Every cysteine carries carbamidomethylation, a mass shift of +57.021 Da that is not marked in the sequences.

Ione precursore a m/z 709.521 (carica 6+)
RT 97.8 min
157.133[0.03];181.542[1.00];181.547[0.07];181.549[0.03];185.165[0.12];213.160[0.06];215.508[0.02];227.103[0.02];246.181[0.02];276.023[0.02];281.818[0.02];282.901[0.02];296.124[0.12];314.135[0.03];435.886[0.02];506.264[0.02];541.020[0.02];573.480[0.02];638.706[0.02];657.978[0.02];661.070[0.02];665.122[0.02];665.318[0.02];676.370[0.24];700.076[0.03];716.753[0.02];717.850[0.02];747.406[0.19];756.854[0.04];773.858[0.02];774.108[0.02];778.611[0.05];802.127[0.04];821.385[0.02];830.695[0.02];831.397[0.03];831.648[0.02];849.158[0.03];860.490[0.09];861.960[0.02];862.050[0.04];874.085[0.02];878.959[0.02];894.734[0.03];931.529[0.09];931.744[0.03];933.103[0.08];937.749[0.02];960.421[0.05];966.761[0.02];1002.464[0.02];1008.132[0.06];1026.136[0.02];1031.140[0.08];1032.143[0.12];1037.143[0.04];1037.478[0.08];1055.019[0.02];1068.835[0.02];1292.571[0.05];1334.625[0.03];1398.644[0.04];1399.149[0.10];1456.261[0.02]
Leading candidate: LVSAQFPIDHFTHIFIDEAGHCMEPESLVAIAGLMEVK, 90%
Calculated monoisotopic mass: 4251.0843 Da; Bond coverage: 10 of 37; Protein: Helicase MOV-10 (MOV10, Q9HCE1); Residues: 629-666; Taxon: Homo sapiens; Observed mass: 4251.082 Da; Order not fixed by the main ion series: L1-V2, S3-E24, P25-E26, L28-V29, G33-L34, M35-E36, V37-K38
Identified fragments: y2+ 246.181 | y4+ 506.264 | y6+ 676.370 | y7+ 747.406 | y8+ 860.490 | y9+ 931.529 | b2+ 213.160 | b24++ 1398.644 | b26+++ 1008.132 | b27+++ 1037.143 | a2+ 185.165 | internal PES-H2O 296.124 | internal PES 314.135 | b27+++ isotope 1037.478 | b24++ isotope 1399.149

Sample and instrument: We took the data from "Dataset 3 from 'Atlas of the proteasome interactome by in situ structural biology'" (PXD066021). Source organism: Homo sapiens. Recorded for this sample: strain: HCT116; material: cells; genotype: RPN11 biotin-TEV tagged knock-in; treatment: in situ SDA UV crosslinking. Proteolysis: trypsin. What were the spectra measured on? Orbitrap Eclipse.